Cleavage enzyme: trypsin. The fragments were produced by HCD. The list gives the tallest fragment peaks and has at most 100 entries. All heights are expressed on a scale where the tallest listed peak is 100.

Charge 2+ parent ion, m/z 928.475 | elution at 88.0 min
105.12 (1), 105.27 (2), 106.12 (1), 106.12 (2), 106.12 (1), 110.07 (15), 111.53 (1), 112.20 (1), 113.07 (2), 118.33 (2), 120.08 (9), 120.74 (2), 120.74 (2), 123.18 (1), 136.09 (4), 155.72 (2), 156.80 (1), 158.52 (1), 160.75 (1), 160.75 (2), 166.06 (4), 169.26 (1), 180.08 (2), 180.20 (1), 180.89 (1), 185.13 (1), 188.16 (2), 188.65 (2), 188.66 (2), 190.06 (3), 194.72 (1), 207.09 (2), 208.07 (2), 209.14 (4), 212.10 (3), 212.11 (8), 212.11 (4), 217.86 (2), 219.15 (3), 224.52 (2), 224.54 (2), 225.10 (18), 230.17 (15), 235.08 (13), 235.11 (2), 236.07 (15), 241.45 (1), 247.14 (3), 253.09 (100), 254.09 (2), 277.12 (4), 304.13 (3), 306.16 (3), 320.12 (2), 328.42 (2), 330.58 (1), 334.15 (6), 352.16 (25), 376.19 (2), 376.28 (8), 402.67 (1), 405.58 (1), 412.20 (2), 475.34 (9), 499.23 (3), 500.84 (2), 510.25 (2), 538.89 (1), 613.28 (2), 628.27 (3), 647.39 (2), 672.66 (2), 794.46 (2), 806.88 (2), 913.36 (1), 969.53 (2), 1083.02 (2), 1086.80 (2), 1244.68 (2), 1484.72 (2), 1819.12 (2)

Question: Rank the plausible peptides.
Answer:
  DHVFEIFSSFGDVK[TMT6plex] [99%]

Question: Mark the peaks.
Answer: imm H = 110.07, imm F = 120.08, internal VF-28 = 219.15, a2 = 225.10, intact tag = 230.17, b2-18 = 235.08, internal FS = 235.11, internal VF = 247.14, b2 = 253.09, internal FE = 277.12, internal FGD = 320.12, b3-18 = 334.15, b3 = 352.16, internal VFE = 376.19, y1 = 376.28, y2 = 475.34, b4 = 499.23, b5 = 628.27, y4 = 647.39, y5 = 794.46